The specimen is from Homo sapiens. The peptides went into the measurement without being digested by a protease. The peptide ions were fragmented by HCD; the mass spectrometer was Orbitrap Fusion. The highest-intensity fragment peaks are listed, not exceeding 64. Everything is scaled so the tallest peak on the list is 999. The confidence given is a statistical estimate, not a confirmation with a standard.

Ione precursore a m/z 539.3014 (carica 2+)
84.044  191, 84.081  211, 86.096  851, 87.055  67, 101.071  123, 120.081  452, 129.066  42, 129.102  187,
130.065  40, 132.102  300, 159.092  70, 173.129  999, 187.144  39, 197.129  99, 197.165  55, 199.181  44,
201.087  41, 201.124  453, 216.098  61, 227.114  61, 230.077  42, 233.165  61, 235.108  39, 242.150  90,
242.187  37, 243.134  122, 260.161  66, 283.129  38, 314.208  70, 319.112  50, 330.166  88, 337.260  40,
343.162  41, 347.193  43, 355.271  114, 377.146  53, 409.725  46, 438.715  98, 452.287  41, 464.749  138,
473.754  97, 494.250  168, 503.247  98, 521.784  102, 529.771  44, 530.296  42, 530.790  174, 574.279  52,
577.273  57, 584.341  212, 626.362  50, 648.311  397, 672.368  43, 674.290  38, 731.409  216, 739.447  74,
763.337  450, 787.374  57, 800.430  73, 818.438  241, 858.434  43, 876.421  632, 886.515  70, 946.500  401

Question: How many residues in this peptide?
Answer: It has 9 residues.

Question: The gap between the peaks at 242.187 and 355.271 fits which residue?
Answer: Taking the difference yields 113.084, in agreement with leucine or isoleucine (L/I), residue mass 113.084.

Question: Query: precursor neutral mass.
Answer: Multiplying (m/z − 1.00728) by 2 gives a neutral mass of 1076.588 Da.

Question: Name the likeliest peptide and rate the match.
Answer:
- KLINDFSQI (confidence 99%)

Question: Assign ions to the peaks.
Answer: y1 (132.102); y2 (260.161); y3 (347.193); b2 (242.187); b3 (355.271); b5 (584.341); b6 (731.409); b7 (818.438); b7++ (409.725); b8 (946.500); b8++ (473.754); y2-H2O (242.150); y2-NH3 (243.134); y3-NH3 (330.166); b3-H2O (337.260); b4-NH3 (452.287); b7-H2O (800.430); b8-H2O++ (464.749); parent-H2O++ (530.296); parent-NH3++ (530.790); int(IND) (343.162); int(NDF) (377.146); imm Q-NH3 (84.044); imm K-NH3 (84.081); imm L/I (86.096); imm N (87.055); imm Q (101.071); imm F (120.081)
Further peaks fit a co-eluting peptide: SLLDSRWEA, charge 2, m/z 538.77; its peaks: b2 (201.124); b3 (314.208); y5 (648.311); b6 (672.368); y6 (763.337); y7 (876.421)